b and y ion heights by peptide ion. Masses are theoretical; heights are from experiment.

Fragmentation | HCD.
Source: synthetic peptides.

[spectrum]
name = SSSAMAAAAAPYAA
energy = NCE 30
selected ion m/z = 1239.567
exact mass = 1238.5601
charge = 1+
#mass/charge	int [%]	label
421.208	53	y4
464.181	23	b5
492.245	28	y5
535.218	55	b6
606.255	79	b7
677.292	100	b8
748.329	91	b9
819.367	29	b10

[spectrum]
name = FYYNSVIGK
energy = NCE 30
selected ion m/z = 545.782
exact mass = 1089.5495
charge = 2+
#mass/charge	int [%]	label
147.113	3	y1
204.134	16	y2
311.139	21	b2
317.218	19	y3
390.716	1	y7(2+)
416.287	4	y4
472.248	2	y8(2+)
474.202	2	b3
503.319	9	y5
617.362	22	y6
780.425	100	y7
943.488	22	y8

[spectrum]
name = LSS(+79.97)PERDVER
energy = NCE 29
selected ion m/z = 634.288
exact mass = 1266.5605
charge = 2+
#mass/charge	int [%]	label
175.119	20	y1
304.162	3	y2
337.683	6	y5(2+)
403.230	22	y3
450.730	100	y7(2+)
518.257	6	y4
534.229	14	y8(2+)
577.746	8	y9(2+)
674.358	4	y5
750.318	3	b6
865.345	5	b7
900.453	2	y7
964.414	1	b8
1067.452	1	y8
1093.456	4	b9

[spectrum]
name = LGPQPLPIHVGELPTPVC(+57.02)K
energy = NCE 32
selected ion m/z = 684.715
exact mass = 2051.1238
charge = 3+
#mass/charge	int [%]	label
147.113	5	y1
171.113	4	b2
268.166	4	b3
307.143	25	y2
351.186	5	y6(2+)
396.224	12	b4
406.212	1	y3
477.282	5	b9(2+)
493.277	3	b5
503.265	37	y4
604.312	3	y5
606.361	4	b6
618.824	21	y11(2+)
619.848	1	b12(2+)
701.365	31	y6
703.414	1	b7
723.892	66	y13(2+)
724.917	2	b14(2+)
780.434	10	y14(2+)
814.449	9	y7
816.498	3	b8
828.961	100	y15(2+)
941.516	3	y17(2+)
943.492	2	y8
970.027	5	y18(2+)
1000.513	40	y9
1099.582	19	y10
1236.641	11	y11
1238.689	2	b12
1349.725	1	y12
1351.773	3	b13
1446.777	7	y13

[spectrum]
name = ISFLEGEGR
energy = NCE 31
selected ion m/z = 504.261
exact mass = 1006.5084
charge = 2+
#mass/charge	int [%]	label
175.119	3	y1
201.123	24	b2
232.140	16	y2
330.669	4	y6(2+)
348.192	13	b3
361.183	3	y3
404.203	4	y7(2+)
418.204	55	y4
461.276	1	b4
547.247	100	y5
660.331	77	y6
807.400	77	y7
894.432	90	y8

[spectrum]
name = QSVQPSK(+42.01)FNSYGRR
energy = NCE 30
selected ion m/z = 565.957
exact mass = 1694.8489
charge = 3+
#mass/charge	int [%]	label
175.119	2	y1
216.098	2	b2
315.166	4	b3
450.228	3	y7(2+)
535.281	3	y8(2+)
578.797	6	y9(2+)
627.323	100	y10(2+)
683.325	6	b12(2+)
691.352	16	y11(2+)
740.886	24	y12(2+)
784.402	12	y13(2+)

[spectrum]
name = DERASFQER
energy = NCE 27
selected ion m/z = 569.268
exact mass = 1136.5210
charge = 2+
#mass/charge	int [%]	label
175.119	5	y1
401.178	1	b3
447.233	8	y7(2+)
511.754	100	y8(2+)
666.321	2	y5
737.358	3	y6
834.374	1	b7
963.417	3	b8

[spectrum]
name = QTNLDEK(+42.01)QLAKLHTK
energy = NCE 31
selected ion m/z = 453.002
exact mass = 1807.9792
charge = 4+
#mass/charge	int [%]	label
147.113	39	y1
230.114	85	b2
248.160	64	y2
313.703	16	y5(2+)
344.156	52	b3
349.221	38	y6(2+)
370.233	18	y9(3+)
385.219	53	y3
405.763	59	y7(2+)
457.241	52	b4
469.793	46	y8(2+)
498.303	60	y4
554.846	100	y9(2+)
572.267	9	b5
619.367	82	y10(2+)
626.398	51	y5
676.880	72	y11(2+)
697.436	68	y6
701.310	16	b6
733.422	15	y12(2+)
810.520	48	y7
938.578	21	y8

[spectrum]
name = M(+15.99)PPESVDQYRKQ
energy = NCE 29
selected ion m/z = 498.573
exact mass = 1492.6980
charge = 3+
#mass/charge	int [%]	label
147.076	7	y1
245.095	6	b2
275.171	1	y2
297.672	2	y4(2+)
361.701	9	y5(2+)
419.214	4	y6(2+)
431.272	3	y3
468.749	2	y7(2+)
512.265	12	y8(2+)
558.223	3	b5
576.786	12	y9(2+)
594.336	8	y4
625.312	100	y10(2+)
657.291	2	b6
673.839	36	y11(2+)
722.394	7	y5
772.318	1	b7
837.421	7	y6
936.490	1	y7
1023.522	5	y8
1152.564	2	y9

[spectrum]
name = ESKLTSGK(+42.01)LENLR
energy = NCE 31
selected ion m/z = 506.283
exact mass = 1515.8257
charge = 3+
#mass/charge	int [%]	label
175.119	11	y1
288.203	6	y2
322.690	7	y5(2+)
345.177	1	b3
402.246	30	y3
407.743	5	y6(2+)
437.237	1	b8(2+)
458.261	5	b4
479.769	1	y8(2+)
531.289	90	y4
559.309	4	b5
644.373	100	y5
650.883	2	y11(2+)
694.399	2	y12(2+)
814.478	4	y6
871.500	5	y7
873.468	6	b8
958.532	1	y8
1059.579	2	y9